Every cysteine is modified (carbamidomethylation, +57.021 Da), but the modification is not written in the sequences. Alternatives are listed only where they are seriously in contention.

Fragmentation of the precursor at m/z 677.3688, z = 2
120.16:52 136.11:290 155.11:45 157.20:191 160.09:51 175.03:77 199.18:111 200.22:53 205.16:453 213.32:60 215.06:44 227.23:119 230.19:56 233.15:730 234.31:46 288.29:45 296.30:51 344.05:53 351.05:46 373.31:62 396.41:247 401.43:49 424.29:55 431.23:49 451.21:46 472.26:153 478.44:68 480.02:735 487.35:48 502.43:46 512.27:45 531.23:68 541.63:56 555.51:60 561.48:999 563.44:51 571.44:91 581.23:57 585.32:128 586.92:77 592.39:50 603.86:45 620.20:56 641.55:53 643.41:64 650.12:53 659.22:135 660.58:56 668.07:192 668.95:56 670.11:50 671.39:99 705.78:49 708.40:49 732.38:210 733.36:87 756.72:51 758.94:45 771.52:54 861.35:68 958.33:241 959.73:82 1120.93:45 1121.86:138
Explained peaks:
120.16 → immonium F
136.11 → immonium Y
157.20 → y1-H2O
175.03 → y1
205.16 → a2
215.06 → b2-H2O
233.15 → b2
288.29 → y2
431.23 → y7(2+)
472.26 → y4
480.02 → y8(2+)
561.48 → y9(2+)
585.32 → y5
668.07 → precursor-H2O(2+)
732.38 → y6
733.36 → y6 iso1
861.35 → y7
958.33 → y8
1121.86 → y9
Best candidate: TMYPEFLALLR (99%)
Mods: none | Molecular formula: C64H100N14O16S | Monoisotopic mass: 1352.7162 Da | Error: +5.0 ppm | Explained intensity: 63% | Backbone bonds with an ion: 8 of 10 | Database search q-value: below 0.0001 | Source protein: Isoform 2 of C-terminal-binding protein 2 (Ctbp2, P56546-2) | Protein's organism: Mus musculus | Residues the ladder does not order: T1-M2, A8-L9

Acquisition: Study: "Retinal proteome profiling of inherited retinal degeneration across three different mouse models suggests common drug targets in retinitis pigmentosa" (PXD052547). The sample was prepared from Mus musculus. The study profiles the retinal proteome of three inherited retinal degeneration mouse models (rd10, RhoP23H/WT and Rpe65 knockout) against age- and sex-matched wild-type mice to find shared disease pathways and drug targets in retinitis pigmentosa. Cohorts were raised at two institutions and measured in three facilities with data-dependent or data-independent acquisition. The runs here are P23H heterozygous retinas from one data-dependent acquisition cohort. The sample: material: retina; genotype: RhoP23H/WT heterozygous; health: retinitis pigmentosa model (autosomal dominant). The peptides result from digestion with trypsin. Fragmentation by HCD; spectra measured on Orbitrap Fusion Lumos. MS2 resolution: low (0.5 m/z tolerance).